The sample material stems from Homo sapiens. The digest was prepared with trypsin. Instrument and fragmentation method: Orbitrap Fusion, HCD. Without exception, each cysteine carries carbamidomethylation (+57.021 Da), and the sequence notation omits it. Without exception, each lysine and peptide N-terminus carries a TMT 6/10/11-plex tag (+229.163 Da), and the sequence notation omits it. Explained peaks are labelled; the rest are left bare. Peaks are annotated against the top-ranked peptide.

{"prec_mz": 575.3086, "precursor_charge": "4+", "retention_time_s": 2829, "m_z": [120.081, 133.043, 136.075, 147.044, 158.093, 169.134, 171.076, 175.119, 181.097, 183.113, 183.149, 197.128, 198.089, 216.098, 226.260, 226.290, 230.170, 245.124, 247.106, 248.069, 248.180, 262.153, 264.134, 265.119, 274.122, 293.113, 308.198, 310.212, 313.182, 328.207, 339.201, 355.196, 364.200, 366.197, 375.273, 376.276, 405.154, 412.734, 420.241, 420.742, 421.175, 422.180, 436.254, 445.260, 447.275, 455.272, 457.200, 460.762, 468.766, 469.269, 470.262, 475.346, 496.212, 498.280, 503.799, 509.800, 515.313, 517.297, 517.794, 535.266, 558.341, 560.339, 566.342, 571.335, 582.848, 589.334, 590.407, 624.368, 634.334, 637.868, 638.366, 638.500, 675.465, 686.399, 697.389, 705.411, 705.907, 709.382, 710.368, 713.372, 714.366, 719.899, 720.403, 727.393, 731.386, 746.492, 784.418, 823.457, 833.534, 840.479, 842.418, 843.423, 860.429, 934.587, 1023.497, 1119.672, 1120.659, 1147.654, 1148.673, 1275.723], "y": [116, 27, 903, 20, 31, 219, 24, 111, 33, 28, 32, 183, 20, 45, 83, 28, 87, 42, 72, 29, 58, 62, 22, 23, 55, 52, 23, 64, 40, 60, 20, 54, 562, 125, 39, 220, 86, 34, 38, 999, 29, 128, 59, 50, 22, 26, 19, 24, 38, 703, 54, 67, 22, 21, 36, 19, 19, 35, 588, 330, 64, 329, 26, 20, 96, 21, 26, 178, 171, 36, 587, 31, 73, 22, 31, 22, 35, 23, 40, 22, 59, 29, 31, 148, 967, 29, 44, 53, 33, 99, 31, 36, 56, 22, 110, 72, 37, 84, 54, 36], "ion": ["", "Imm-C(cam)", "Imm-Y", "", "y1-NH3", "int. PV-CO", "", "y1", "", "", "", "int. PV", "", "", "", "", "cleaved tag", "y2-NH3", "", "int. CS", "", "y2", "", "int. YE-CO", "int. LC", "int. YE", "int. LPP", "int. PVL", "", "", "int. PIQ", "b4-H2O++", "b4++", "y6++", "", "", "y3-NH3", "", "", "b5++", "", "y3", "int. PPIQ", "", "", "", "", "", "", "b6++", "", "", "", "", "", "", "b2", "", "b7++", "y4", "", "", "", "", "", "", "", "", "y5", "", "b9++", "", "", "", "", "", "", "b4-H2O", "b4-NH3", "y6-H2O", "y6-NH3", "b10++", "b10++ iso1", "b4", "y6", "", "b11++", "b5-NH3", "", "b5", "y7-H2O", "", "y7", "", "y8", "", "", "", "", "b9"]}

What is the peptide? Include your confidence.
ERPDLPPIQYEPVLCSR
P(correct): 0.99

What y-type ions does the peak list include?
y1, y2, y3, y4, y5, y6, y7 and y8.

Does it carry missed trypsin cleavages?
No missed cleavages.

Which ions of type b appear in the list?
b2, b4, b5, b6, b7, b9, b10 and b11.

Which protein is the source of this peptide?
Protein transport protein Sec23A (SEC23A, Q15436), residues 47 to 63.